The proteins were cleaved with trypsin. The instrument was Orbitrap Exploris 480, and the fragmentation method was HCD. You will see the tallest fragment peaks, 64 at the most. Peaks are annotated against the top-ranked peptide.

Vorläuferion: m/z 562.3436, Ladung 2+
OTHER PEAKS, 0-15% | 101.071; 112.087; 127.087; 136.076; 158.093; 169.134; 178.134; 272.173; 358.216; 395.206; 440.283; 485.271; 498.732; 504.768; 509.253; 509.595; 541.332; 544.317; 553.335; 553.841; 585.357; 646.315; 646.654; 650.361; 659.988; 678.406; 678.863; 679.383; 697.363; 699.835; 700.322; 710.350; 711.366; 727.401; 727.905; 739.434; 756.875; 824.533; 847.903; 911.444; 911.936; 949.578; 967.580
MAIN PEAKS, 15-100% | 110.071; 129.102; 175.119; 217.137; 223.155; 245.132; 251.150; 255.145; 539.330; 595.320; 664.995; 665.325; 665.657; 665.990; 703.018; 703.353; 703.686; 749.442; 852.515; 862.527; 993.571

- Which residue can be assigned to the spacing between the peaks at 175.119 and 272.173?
  The gap is 97.054, which matches proline (P), residue mass 97.053.

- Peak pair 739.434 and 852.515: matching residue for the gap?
  The residue matching the gap of 113.081 is leucine or isoleucine (L/I), residue mass 113.084.

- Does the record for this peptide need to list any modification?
  Nope.

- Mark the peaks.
  112.087 [imm. R-NH3]; 158.093 [y1-NH3]; 175.119 [y1]; 217.137 [a2]; 245.132 [b2]; 255.145 [y2-NH3]; 272.173 [y2]; 358.216 [b3]; 440.283 [y8^2]; 539.330 [y5]; 553.335 [prec-H2O^2]; 585.357 [b5]; 678.406 [y6-NH3]; 739.434 [b7]; 749.442 [y7-NH3]; 852.515 [b8]; 862.527 [y8-NH3]; 949.578 [b9]; 993.571 [y9-NH3]

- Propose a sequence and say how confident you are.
  LMLARPGLPR
How sure: 99%

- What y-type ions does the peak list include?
  y1, y2, y5 and y8.

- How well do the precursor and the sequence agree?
  Calc. m/z 562.3421, error +2.7 ppm.

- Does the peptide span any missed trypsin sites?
  None present.